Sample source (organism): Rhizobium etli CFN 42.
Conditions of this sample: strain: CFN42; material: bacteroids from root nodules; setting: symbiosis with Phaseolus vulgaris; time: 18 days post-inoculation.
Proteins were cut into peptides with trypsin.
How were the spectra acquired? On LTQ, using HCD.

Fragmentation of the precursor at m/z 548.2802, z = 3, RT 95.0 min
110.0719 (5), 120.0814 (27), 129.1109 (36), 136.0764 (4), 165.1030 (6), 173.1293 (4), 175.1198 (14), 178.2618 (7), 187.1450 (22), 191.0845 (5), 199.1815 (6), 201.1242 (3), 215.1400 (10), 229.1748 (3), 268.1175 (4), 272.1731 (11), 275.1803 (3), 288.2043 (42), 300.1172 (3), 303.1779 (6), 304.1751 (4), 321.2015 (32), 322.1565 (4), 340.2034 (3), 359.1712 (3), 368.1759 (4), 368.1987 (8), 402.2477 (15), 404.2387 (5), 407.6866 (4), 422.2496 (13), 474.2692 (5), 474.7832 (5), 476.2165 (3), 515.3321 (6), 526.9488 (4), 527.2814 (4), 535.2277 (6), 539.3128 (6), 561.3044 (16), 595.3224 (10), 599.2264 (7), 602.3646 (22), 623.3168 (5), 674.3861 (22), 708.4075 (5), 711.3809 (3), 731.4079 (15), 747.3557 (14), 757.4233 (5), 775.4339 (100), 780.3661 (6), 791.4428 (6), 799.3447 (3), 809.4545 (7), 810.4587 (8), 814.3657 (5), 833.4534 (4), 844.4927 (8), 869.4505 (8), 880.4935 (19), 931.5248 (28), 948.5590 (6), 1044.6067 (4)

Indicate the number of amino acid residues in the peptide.
A total of 14 residues.

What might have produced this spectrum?
M[Oxidation]AENHISLESIVQR - near certain, 99%

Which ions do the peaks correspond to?
931.5248 [y8], 602.3646 [y5], 402.2477 [y3], 731.4079 [y6], 175.1198 [y1], 844.4927 [y7], 599.2264 [b5], 515.3321 [y4], 535.2277 [b5-CH4SO], 303.1779 [y2], 191.0845 [a2], 110.0719 [imm(H)], 527.2814 [parent-CH4SO+++ isotope], 1044.6067 [y9], 526.9488 [parent-CH4SO+++], 799.3447 [b7], 300.1172 [b5++]

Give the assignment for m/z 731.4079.
The ion y6 gives the peak at m/z 731.4079; it corresponds to the last 6 residues (ESIVQR), charge 1+.

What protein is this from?
Homoserine dehydrogenase (thrA, Q2K917), residues 374 to 387.

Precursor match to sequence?
Calculated m/z 548.2788 implies an error of +2.6 ppm.